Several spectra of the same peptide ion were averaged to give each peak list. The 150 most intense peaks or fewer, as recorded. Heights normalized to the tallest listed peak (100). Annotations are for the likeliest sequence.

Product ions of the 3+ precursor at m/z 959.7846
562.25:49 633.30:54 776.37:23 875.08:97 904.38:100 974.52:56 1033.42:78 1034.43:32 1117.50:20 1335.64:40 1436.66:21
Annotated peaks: y6 = 562.25; y7 = 633.30; y18^2+ = 875.08; y10 = 904.38; y20^2+ = 974.52; y11 = 1033.42; y11 M+1 = 1034.43; y14 = 1335.64; y15 = 1436.66
Peptide matches:
- TAGGGQSSVNAAKPSQTGNMEEAAASAAASR, probable
PTMs: none; Molecular formula: C113H189N39O47S; Matched intensity: 92%; Cleavages seen: 8 of 30

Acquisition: Species sampled: Zea mays. Ions fragmented via HCD. Fragment m/z values are accurate only to about 0.5.